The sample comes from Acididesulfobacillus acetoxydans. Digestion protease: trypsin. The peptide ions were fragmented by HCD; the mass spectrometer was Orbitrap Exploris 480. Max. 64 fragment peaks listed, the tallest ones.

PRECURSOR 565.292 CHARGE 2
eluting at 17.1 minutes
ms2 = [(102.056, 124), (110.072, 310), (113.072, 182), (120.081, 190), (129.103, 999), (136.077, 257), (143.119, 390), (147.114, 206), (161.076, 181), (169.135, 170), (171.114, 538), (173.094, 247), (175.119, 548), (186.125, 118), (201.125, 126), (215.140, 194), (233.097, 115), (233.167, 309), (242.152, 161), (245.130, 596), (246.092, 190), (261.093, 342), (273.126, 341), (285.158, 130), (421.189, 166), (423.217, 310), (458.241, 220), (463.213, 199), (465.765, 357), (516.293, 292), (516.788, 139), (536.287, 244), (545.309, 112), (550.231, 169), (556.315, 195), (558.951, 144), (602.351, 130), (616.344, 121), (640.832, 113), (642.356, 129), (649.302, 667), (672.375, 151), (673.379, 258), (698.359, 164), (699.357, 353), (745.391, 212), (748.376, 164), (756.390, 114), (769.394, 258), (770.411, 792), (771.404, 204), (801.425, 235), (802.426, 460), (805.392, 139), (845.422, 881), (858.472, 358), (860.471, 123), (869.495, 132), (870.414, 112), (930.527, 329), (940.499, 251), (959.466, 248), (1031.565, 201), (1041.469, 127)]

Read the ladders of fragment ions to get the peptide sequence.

The precursor m/z of 565.292 at charge 2+ translates to a neutral mass of 1128.569 Da.

y series | from C-terminus | start H2O + H+ (19.018):
y1 175.119: +156.101 = R
y3 421.189: +246.070 = a gap consistent with D + M
y4 550.231: +129.042 = E
y5 649.302: +99.071 = V
y6 748.376: +99.074 = V
y7 845.422: +97.046 = P
y8 959.466: +114.044 = N
Step from the last y ion to MH+: 170.11 = a gap consistent with A + V, or G + L/I

b ions in order from the N-terminus, measured from a proton (1.007):
b2 171.114: +170.107 = a gap consistent with A + V, or G + L/I
b3 285.158: +114.044 = N

What the steps support is [170.107]NPVVE[246.070]R; they leave the rest open.

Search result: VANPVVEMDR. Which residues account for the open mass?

VA accounts for the 170.107 gap (calc. 170.106).
MD accounts for the 246.070 gap (calc. 246.067).
Total: 1128.560 Da calculated, 1128.569 Da from the precursor.

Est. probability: 99%
Peak assignments:
ion	m/z
imm(E)	102.056
a2	143.119
b2	171.114
y1	175.119
b3	285.158
y3	421.189
y7 2+	423.217
y4	550.231
y5	649.302
y6	748.376
y7	845.422
y8	959.466